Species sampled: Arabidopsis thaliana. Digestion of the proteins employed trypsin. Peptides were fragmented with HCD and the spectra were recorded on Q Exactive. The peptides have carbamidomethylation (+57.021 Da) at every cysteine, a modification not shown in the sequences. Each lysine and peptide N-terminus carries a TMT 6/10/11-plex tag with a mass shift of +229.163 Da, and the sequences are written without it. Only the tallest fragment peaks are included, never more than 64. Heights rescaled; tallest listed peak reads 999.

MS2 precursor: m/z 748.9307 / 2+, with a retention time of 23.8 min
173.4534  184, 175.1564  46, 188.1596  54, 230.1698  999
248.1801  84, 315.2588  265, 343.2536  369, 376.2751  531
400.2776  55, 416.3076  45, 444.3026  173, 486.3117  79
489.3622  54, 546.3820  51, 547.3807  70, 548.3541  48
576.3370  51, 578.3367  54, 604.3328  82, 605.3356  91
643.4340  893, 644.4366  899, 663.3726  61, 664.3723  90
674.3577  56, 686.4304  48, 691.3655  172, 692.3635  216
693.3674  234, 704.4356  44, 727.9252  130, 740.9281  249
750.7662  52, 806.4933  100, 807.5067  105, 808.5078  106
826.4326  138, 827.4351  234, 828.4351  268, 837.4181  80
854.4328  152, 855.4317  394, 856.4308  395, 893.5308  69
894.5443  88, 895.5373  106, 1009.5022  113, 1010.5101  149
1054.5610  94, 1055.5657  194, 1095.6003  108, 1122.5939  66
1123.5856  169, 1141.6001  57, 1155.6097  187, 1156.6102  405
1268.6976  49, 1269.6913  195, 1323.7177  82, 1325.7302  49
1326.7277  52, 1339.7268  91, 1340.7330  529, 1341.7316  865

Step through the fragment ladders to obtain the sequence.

The precursor appears at m/z 748.9307 with charge 2+; its neutral mass is 1495.847 Da.

y ladder, starting at 19.018 for water plus a proton, read from the C-terminus:
y1 376.2751: +357.2573 = K(+229.16)
y2 489.3622: +113.0871 = L/I
y3 546.3820: +57.0198 = G
y4 643.4340: +97.0520 = P
y5 806.4933: +163.0593 = Y
y6 893.5308: +87.0375 = S
Final y -> MH+: 603.32 = residues not identified by this step

b-ion series, N-terminus onward, starting at 1.007 (a proton):
b1 343.2536: +342.2463 = L/I with the terminal +229.16
b2 444.3026: +101.0490 = T
b3 604.3328: +160.0302 = C(+57.02)
b4 691.3655: +87.0327 = S
b5 854.4328: +163.0673 = Y

LTCSYPGIK, calculated mass 1495.847 Da, is the peptide that was matched. These steps cannot tell L from I.

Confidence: 99%
Fragment matches:
- 230.1698: intact tag
- 315.2588: a1
- 343.2536: b1
- 376.2751: y1
- 416.3076: a2
- 444.3026: b2
- 489.3622: y2
- 546.3820: y3
- 576.3370: a3
- 604.3328: b3
- 643.4340: y4
- 663.3726: a4
- 691.3655: b4
- 806.4933: y5
- 826.4326: a5
- 854.4328: b5
- 893.5308: y6